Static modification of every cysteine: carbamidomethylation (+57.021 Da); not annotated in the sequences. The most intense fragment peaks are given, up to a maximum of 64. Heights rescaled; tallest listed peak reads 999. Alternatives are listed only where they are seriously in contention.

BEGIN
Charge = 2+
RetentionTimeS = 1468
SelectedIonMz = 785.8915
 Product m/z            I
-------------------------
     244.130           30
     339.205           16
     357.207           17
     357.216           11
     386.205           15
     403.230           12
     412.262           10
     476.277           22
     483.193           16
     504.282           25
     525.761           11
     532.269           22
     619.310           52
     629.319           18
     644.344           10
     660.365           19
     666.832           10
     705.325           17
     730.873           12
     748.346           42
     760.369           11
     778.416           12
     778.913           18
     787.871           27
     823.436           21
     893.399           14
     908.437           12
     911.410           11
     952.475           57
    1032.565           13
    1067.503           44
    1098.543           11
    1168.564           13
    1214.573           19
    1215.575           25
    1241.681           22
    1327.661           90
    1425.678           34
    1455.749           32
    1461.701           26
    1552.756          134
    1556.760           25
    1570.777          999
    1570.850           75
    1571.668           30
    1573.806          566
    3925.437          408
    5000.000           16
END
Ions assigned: 403.230 (y3 +QQK); 532.269 (y4 +E); 660.365 (y5 +K); 823.436 (y6 +Y); 952.475 (y7 +E); 1067.503 (y8 +D); 1214.573 (y9 +F); 1327.661 (y10 +L); 1455.749 (y11 +K); 244.130 (b2 +DK); 357.216 (b3 +L); 504.282 (b4 +F); 619.310 (b5 +D); 748.346 (b6 +E); 911.410 (b7 +Y); 1168.564 (b9 +KE); 386.205 (y3-NH3); 339.205 (b3-H2O); 893.399 (b7-H2O); 1570.777 (precursor); 1215.575 (y9 isotope)
Match: DKLFDEYKEQQK
Est. probability: 99%
Modifications: none
Theoretical neutral mass: 1569.7675 Da
Mass error: +0.6 ppm
Share of listed intensity explained: 50%
Measured neutral mass: 1569.768 Da
Stretches of unproven order: Q10-K12

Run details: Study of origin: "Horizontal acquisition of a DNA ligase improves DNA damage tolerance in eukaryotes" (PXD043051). organism=Adineta vaga. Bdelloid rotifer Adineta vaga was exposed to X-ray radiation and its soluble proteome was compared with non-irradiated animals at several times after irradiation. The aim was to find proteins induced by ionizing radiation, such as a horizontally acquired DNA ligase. Sample details: material: whole animal soluble protein extract. Cleaved with trypsin. The mass spectrometer was timsTOF Pro.